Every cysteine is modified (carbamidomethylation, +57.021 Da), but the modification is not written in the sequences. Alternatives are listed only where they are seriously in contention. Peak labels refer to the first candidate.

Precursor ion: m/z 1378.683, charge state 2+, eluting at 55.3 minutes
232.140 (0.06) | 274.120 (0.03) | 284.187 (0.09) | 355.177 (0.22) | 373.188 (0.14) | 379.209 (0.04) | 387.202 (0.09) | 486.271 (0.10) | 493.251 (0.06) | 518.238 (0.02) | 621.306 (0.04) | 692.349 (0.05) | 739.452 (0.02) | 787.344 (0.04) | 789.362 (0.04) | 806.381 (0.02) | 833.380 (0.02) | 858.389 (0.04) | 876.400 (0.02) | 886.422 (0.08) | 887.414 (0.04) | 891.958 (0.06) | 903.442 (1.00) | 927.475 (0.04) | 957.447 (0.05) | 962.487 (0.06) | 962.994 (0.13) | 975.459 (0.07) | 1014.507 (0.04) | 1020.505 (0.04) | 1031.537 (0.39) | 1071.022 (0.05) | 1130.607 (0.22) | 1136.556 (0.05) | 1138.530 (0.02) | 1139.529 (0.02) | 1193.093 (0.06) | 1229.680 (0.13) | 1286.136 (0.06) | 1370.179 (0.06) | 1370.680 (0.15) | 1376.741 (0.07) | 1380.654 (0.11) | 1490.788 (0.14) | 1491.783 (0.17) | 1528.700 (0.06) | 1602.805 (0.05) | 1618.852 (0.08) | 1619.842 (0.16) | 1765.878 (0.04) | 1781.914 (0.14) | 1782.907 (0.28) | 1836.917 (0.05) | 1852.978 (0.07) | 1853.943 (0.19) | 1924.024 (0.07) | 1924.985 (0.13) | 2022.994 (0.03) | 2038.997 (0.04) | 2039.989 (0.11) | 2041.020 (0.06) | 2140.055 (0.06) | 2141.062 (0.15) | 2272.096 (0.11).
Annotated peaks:
232.140	y(2)+
274.120	int SW
355.177	b(3)-H2O+
373.188	b(3)+
379.209	y(3)+
387.202	int SWL
486.271	b(4)+
493.251	y(4)+
621.306	y(5)+
692.349	y(6)+
789.362	y(7)-NH3+
806.381	y(7)+
833.380	b(7)+
886.422	b(8)-H2O+
903.442	y(8)+
927.475	b(16)++
957.447	b(9)-H2O+
962.487	y(17)++
962.994	y(17)++ 13C
975.459	b(9)+
1014.507	y(9)-NH3+
1031.537	y(9)+
1130.607	y(10)+
1138.530	b(10)+
1139.529	b(10)+ 13C
1229.680	y(11)+
1370.179	prec-NH3++
1370.680	prec-NH3++ 13C
1376.741	y(12)+
1490.788	y(13)+
1491.783	y(13)+ 13C
1618.852	y(14)+
1619.842	y(14)+ 13C
1781.914	y(15)+
1782.907	y(15)+ 13C
1836.917	b(16)-NH3+
1852.978	y(16)+
1853.943	b(16)+
2038.997	y(18)+
2140.055	y(19)+
Top candidate: VSWLMTDAAYQNFVVKPNAQNFGR (prob. 99%)
Calculated mass: 2755.3541 Da
Explained intensity: 76%
Protein match: Lipoprotein (MXAN_7089, Q1CWM1)
Residues: 69-92
Protein's organism: Myxococcus xanthus
Precursor neutral mass: 2755.351 Da
Residues the ladder does not order: V1-W3, G23-R24

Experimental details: The sample material stems from Myxococcus xanthus DK 1622. Recorded for this sample: strain: DK1622 derivative. The sample was digested using trypsin. Instrument of acquisition: Q Exactive.